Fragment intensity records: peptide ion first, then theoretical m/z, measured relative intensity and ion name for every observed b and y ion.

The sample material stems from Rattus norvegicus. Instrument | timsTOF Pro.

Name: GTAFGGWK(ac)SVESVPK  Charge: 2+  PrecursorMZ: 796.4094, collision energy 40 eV
#1 745.41(100) "y7"
#2 430.27(90) "y4"
#3 244.17(81) "y2"
#4 1101.59(76) "y9"
#5 677.30(73) "b7"
#6 377.18(66) "b4"
#7 658.38(65) "y6"
#8 934.44(55) "b9"
#9 343.23(50) "y3"
#10 434.20(50) "b5"
#11 847.41(50) "b8"
#12 1215.64(50) "y11"
#13 1362.71(50) "y12"
#14 230.11(46) "b3"
#15 491.22(42) "b6"
#16 1348.65(42) "b13"
#17 915.51(42) "y8"
#18 559.31(41) "y5"
#19 1033.51(35) "b10"
#20 1158.62(33) "y10"
#21 1162.55(23) "b11"

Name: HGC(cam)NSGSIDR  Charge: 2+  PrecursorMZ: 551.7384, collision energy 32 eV
#1 908.39(100) "y8"
#2 965.41(94) "y9"
#3 748.36(81) "y7"
#4 613.21(80) "b6"
#5 290.15(65) "y2"
#6 813.33(65) "b8"
#7 490.26(63) "y4"
#8 195.09(55) "b2"
#9 355.12(55) "b3"
#10 547.28(52) "y5"
#11 556.19(45) "b5"
#12 469.16(44) "b4"
#13 928.36(41) "b9"
#14 634.32(38) "y6"
#15 700.25(36) "b7"

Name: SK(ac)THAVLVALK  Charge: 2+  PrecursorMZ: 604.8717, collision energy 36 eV
#1 666.36(100) "b6"
#2 949.55(82) "b9"
#3 878.51(75) "b8"
#4 779.44(63) "b7"
#5 496.25(53) "b4"
#6 713.49(53) "y7"
#7 260.20(53) "y2"
#8 258.14(44) "b2"
#9 850.55(42) "y8"
#10 331.23(42) "y3"
#11 430.30(39) "y4"
#12 359.19(33) "b3"
#13 567.29(33) "b5"
#14 543.39(27) "y5"
#15 951.60(25) "y9"
#16 642.45(24) "y6"
#17 1062.63(7) "b10"

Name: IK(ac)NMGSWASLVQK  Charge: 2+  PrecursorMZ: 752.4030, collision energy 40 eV
#1 398.24(100) "b3"
#2 1220.61(88) "y11"
#3 284.20(79) "b2"
#4 574.36(72) "y5"
#5 645.39(71) "y6"
#6 975.53(68) "y9"
#7 831.47(67) "y7"
#8 529.28(63) "b4"
#9 374.24(53) "y3"
#10 586.30(49) "b5"
#11 275.17(48) "y2"
#12 918.50(41) "y8"
#13 487.32(39) "y4"
#14 1017.48(39) "b9"
#15 859.41(33) "b7"
#16 930.45(33) "b8"
#17 1106.57(33) "y10"
#18 1229.63(28) "b11"
#19 1390.71(28) "y12"
#20 673.33(20) "b6"

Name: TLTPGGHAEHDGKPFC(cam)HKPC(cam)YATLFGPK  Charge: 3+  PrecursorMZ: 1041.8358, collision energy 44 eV
#1 985.97(100) "b18++"
#2 921.92(64) "b17++"
#3 1001.48(60) "b10"
#4 1404.66(49) "y25++"
#5 911.94(43) "y15++"
#6 1153.57(31) "y10"
#7 1301.62(26) "b13"
#8 1130.54(17) "y19++"
#9 1116.51(8) "b11"

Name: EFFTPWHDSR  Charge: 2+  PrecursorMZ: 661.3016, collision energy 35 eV
#1 797.37(100) "y6"
#2 424.19(64) "b3"
#3 898.42(61) "y7"
#4 700.32(58) "y5"
#5 622.29(53) "b5"
#6 277.12(44) "b2"
#7 525.23(43) "b4"
#8 514.24(39) "y4"
#9 1060.45(33) "b8"
#10 1045.48(22) "y8"

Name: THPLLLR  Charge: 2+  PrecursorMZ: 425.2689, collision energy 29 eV
#1 611.42(100) "y5"
#2 401.29(38) "y3"
#3 562.33(37) "b5"
#4 514.37(31) "y4"
#5 239.11(21) "b2"
#6 748.48(11) "y6"
#7 288.20(8) "y2"

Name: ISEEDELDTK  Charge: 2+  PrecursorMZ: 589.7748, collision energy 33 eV
#1 978.43(100) "y8"
#2 1065.46(90) "y9"
#3 849.38(54) "y7"
#4 476.27(38) "y4"
#5 720.34(30) "y6"
#6 459.21(30) "b4"
#7 248.16(19) "y2"
#8 363.19(16) "y3"
#9 605.31(13) "y5"
#10 816.36(12) "b7"
#11 330.17(11) "b3"
#12 931.39(8) "b8"
#13 703.28(5) "b6"
#14 574.24(2) "b5"
#15 1032.44(2) "b9"

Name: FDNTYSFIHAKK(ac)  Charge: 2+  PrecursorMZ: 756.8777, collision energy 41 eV
#1 638.40(100) "y5"
#2 1035.56(92) "y8"
#3 872.50(83) "y7"
#4 388.26(81) "y3"
#5 317.22(69) "y2"
#6 377.15(60) "b3"
#7 525.31(56) "y4"
#8 728.29(55) "b6"
#9 641.26(47) "b5"
#10 1136.61(42) "y9"
#11 988.44(37) "b8"
#12 263.10(34) "b2"
#13 478.19(34) "b4"
#14 1250.65(26) "y10"
#15 1365.68(22) "y11"
#16 1125.50(18) "b9"
#17 785.47(15) "y6"

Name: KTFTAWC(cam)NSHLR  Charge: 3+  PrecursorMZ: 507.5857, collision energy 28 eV
#1 786.37(100) "y6"
#2 313.67(76) "y5++"
#3 512.29(68) "y4"
#4 549.30(68) "b5"
#5 548.75(67) "b9++"
#6 522.25(61) "y8++"
#7 895.41(60) "b7"
#8 486.73(59) "y7++"
#9 696.83(57) "y11++"
#10 646.30(55) "y10++"
#11 626.34(54) "y5"
#12 572.77(47) "y9++"
#13 1043.48(43) "y8"
#14 1144.53(42) "y9"
#15 972.45(32) "y7"
#16 425.26(29) "y3"
#17 1009.46(26) "b8"
#18 735.38(20) "b6"

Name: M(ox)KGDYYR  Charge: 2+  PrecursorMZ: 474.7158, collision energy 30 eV
#1 673.29(100) "y5"
#2 501.25(24) "y3"
#3 338.18(17) "y2"
#4 448.19(15) "b4"
#5 616.27(12) "y4"
#6 611.25(11) "b5"
#7 801.39(9) "y6"
#8 774.31(7) "b6"
#9 276.14(6) "b2"

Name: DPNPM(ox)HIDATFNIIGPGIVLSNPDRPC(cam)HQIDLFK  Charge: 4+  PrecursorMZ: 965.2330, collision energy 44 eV
#1 741.84(100) "b13++"
#2 1103.58(84) "y19++"
#3 685.30(76) "b12++"
#4 1132.09(70) "y20++"
#5 554.74(70) "b10++"
#6 1188.63(58) "y21++"
#7 1302.19(45) "y23++"
#8 504.22(44) "b9++"
#9 920.46(44) "y15++"
#10 798.38(43) "b14++"
#11 294.18(39) "y2"
#12 936.39(39) "b8"
#13 970.00(38) "y16++"
#14 863.92(37) "y14++"
#15 657.34(36) "y10++"
#16 468.70(34) "b8++"
#17 327.13(34) "b3"
#18 708.28(34) "b6"
#19 960.47(34) "b18++"
#20 821.36(31) "b7"
#21 382.22(30) "y6++"
#22 1007.43(30) "b9"
#23 763.43(29) "y6"
#24 628.27(29) "b11++"
#25 826.89(28) "b15++"
#26 522.29(24) "y4"
#27 1595.75(24) "b14"
#28 1108.47(22) "b10"
#29 1369.58(21) "b12"
#30 820.40(20) "y13++"
#31 1055.05(19) "y18++"
#32 1060.52(15) "y8"
#33 1157.58(15) "y9"
#34 1313.68(15) "y10"
#35 1255.54(14) "b11"
#36 1525.76(11) "y12"
#37 1245.17(9) "y22++"
#38 1482.67(9) "b13"
#39 407.27(9) "y3"
#40 635.38(5) "y5"

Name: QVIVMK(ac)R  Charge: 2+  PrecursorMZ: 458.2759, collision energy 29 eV
#1 575.33(100) "y4"
#2 688.42(72) "y5"
#3 476.26(49) "y3"
#4 345.22(30) "y2"
#5 787.49(24) "y6"
#6 571.33(23) "b5"
#7 228.13(21) "b2"

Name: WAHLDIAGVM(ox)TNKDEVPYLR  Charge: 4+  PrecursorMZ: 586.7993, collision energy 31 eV
#1 548.32(100) "y4"
#2 555.77(82) "b10++"
#3 606.30(62) "b11++"
#4 864.44(44) "b8"
#5 807.41(43) "b7"
#6 288.20(42) "y2"
#7 508.27(40) "b4"
#8 395.18(36) "b3"
#9 963.50(35) "b9"
#10 623.29(32) "b5"
#11 736.38(19) "b6"